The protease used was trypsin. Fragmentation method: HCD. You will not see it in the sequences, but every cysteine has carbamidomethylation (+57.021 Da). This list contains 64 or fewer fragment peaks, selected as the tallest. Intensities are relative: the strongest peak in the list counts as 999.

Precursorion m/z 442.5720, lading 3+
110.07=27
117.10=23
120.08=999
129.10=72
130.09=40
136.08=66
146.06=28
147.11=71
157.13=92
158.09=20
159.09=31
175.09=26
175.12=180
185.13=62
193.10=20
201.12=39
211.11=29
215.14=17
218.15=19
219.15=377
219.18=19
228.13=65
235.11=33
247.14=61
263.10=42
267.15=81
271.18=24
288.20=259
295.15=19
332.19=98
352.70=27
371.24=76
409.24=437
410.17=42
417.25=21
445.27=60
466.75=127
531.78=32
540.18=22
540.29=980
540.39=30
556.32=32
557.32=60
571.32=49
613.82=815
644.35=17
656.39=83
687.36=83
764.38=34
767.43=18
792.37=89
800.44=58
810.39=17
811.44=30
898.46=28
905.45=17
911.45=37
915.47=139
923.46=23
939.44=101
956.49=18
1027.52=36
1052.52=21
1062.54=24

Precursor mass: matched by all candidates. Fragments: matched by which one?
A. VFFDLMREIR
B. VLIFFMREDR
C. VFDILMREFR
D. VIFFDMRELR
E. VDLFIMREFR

A (VFFDLMREIR).

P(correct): 99%
Peak identities:
- immonium F, 120.08
- y1-17, 158.09
- y1, 175.12
- a2, 219.15
- FD-28 internal, 235.11
- b2, 247.14
- FD internal, 263.10
- FF-28 internal, 267.15
- y2-17, 271.18
- y2, 288.20
- FF internal, 295.15
- y5^2+, 352.70
- y6^2+, 409.24
- FFD internal, 410.17
- y3, 417.25
- y7^2+, 466.75
- y8-17^2+, 531.78
- y8^2+, 540.29
- y4-17, 556.32
- y9^2+, 613.82
- y5-17, 687.36
- y6-17, 800.44
- y7-17, 915.47
- y8-17, 1062.54